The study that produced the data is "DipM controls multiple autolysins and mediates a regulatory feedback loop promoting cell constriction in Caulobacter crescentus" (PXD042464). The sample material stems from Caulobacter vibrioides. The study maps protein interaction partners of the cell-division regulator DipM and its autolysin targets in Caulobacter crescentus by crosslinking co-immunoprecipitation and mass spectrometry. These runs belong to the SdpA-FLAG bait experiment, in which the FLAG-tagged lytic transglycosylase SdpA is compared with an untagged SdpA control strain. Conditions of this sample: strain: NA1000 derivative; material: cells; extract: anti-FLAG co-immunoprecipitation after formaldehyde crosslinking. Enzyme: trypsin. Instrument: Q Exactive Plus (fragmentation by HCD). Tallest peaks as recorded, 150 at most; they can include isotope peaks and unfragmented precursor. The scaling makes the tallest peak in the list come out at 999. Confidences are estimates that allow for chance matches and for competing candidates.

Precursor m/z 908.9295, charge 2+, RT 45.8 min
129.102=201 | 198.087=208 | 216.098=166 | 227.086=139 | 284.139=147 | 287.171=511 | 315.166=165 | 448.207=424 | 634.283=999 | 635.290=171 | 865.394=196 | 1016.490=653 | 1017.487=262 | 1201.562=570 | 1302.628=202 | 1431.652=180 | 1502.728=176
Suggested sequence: ASGVAETGGAPWVWGDEK (fairly high, 90%)
Mods: none | Intensity explained: 87% | Bonds covered: 7 of 17 | Species: Caulobacter vibrioides | Order not fixed by the main ion series: A1-G3, E6-T7, G8-A10, P11-V13, G15-K18
Ion assignments: y1-H2O+ (129.102) | b3-H2O+ (198.087) | b3+ (216.098) | int(PW) (284.139) | a4+ (287.171) | b4+ (315.166) | y4+ (448.207) | y5+ (634.283) | y5+ 13C (635.290) | y8+ (1016.490) | y8+ 13C (1017.487) | y11+ (1201.562) | y13+ (1431.652)